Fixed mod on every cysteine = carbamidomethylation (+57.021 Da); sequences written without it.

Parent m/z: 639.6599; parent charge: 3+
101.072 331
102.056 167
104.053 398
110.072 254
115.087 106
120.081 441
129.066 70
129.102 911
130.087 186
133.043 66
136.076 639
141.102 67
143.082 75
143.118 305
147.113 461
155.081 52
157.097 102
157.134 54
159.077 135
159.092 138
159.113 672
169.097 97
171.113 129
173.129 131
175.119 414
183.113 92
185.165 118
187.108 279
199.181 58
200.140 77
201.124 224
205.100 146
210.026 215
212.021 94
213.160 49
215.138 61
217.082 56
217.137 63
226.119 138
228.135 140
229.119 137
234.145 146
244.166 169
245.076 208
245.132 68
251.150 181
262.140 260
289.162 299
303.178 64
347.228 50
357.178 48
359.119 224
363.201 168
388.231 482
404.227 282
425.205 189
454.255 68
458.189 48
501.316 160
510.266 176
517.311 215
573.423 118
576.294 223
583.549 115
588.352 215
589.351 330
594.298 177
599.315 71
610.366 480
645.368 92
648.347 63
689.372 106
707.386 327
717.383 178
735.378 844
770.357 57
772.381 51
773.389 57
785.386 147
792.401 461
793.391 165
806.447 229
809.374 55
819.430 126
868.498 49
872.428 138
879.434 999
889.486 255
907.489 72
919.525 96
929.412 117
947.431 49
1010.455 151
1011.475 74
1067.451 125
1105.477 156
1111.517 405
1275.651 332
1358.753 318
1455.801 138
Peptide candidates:
1) LHNGATLVTMSGPQFSTR | high
Elemental formula: C82H133N25O26S; Monoisotopic mass: 1915.9574 Da; Explained intensity: 33%; Bonds covered: 11 of 17; Taxon: Trypanosoma brucei; Stretches of unproven order: L1-H2, N3-T6, P13-Q14, S16-T17
Peak labels: Q immonium at 101.072 | M immonium at 104.053 | H immonium at 110.072 | F immonium at 120.081 | y(1) at 175.119 | b(2) at 251.150 | y(3) at 363.201 | b(9)(2+) at 454.255 | y(4) at 510.266 | b(6)-18 at 576.294 | b(6) at 594.298 | b(7)-18 at 689.372 | b(7) at 707.386 | y(6) at 735.378 | y(7) at 792.401 | b(8) at 806.447 | y(8) at 879.434 | b(9)-18 at 889.486 | b(9) at 907.489 | y(9) at 1010.455 | y(10) at 1111.517

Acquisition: Species sampled: Trypanosoma brucei. Experimental condition: material: cells; time: bloodstream form. Protease: trypsin. Recorded on Q Exactive. Where isotope peaks gave a fragment's charge, it was converted to its singly charged m/z.